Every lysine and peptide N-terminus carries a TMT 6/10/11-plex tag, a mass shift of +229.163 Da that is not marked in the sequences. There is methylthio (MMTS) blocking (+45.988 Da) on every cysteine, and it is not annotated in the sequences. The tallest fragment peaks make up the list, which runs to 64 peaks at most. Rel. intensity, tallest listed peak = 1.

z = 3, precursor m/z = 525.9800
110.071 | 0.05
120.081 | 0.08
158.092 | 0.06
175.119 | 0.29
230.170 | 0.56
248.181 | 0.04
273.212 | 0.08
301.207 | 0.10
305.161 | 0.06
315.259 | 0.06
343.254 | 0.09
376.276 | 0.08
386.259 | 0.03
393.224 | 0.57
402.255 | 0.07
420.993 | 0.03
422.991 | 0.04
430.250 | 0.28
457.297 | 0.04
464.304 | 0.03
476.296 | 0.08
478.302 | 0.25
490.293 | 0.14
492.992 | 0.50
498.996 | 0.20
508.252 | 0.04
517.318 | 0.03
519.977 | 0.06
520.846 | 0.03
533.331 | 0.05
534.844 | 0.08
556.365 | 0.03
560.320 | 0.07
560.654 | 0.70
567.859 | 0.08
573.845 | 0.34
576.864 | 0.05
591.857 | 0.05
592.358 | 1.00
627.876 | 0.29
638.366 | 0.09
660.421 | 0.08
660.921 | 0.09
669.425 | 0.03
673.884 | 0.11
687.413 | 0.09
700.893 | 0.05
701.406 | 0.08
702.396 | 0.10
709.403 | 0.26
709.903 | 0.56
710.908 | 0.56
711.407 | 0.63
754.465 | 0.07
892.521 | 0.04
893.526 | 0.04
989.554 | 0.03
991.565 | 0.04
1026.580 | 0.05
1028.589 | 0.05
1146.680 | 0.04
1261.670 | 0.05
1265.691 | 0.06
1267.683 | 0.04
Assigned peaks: 175.119 [y1+ +R]; 393.224 [y3+ +AF]; 508.252 [y4+ +D]; 1146.680 [y8+]; 573.845 [y8++]; 638.366 [y9++ +E]; 301.207 [b1+ +A]; 430.250 [b2+ +E]; 478.302 [b5++ +PAK]; 534.844 [b6++ +I]; 592.358 [b7++ +D]; 627.876 [b8++ +A]; 701.406 [b9++ +F]; 158.092 [y1-NH3+]; 305.161 [y2-NH3+]; 273.212 [a1+]; 402.255 [a2+]; 519.977 [parent-H2O+++]; 754.465 [internal PAKID]; 120.081 [immonium F]; 230.170 [whole tag]
Proposed sequence: AEPAKIDAFR (secure)
Modified residues: only the fixed ones
Formula: C66[13C]8H120N16[15N]2O19
Explained intensity: 45%
Backbone bonds with an ion: 7 of 9
Organism: Mus musculus
Order not shown by the fragments: P3-K5

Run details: Source organism: Mus musculus. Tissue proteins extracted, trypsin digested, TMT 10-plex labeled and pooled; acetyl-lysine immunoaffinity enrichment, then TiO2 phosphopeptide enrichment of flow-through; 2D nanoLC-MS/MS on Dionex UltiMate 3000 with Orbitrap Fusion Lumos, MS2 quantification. Sample conditions: strain: C57BL/6J; material: quadriceps muscle; extract: TiO2 phosphopeptide enrichment (acetyl-lysine flow-through); sex: male; mixed groups: young, aged, aged + Corylin, pooled reference. Digested with trypsin. Acquisition was done on Orbitrap Fusion Lumos.